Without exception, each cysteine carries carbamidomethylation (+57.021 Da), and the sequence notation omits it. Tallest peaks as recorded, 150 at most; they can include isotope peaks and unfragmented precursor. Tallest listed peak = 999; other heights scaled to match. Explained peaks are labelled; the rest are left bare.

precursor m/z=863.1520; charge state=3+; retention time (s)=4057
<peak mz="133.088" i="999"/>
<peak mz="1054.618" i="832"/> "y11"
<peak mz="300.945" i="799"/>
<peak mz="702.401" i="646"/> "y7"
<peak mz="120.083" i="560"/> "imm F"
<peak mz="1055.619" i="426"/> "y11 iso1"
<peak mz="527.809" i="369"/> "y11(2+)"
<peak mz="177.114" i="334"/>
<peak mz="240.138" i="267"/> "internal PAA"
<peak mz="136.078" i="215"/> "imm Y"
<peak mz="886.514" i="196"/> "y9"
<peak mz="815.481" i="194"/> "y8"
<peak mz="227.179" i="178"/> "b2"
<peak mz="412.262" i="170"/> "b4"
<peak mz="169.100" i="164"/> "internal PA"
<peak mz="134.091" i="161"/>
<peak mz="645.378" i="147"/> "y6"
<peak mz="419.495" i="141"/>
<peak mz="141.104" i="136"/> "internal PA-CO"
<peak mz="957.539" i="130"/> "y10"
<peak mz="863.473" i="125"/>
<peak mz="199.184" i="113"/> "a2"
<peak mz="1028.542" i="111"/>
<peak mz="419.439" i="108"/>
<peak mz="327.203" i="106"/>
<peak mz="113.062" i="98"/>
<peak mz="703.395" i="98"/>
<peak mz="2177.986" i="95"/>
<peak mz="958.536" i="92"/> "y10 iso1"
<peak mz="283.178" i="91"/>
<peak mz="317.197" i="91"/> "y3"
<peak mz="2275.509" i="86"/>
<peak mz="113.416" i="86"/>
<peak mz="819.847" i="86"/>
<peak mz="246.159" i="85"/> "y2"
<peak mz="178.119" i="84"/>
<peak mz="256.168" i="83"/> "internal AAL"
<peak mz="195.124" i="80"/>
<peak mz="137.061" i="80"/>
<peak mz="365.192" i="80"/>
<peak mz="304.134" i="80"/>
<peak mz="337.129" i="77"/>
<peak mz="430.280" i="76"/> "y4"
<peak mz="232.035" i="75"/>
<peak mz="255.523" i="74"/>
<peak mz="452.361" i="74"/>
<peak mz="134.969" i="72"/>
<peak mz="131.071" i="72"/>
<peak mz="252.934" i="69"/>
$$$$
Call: LIGQPLWGSIGYTFPAALGSQLAAR
Confidence: 0.90
PTMs: none
Elemental formula: C121H187N31O32
Precursor mass error: +14.8 ppm
Explained intensity: 54%
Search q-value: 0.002
Order not shown by the fragments: G3-Q4, P5-F14, S20-Q21, A24-R25

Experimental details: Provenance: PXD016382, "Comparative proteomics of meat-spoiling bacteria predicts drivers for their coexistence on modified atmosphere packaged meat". Sample details: material: bacterial cells; medium: meat simulation medium; time: exponential growth phase. enzyme=trypsin. Fragmentation was carried out by HCD, with Q Exactive HF-X as the instrument.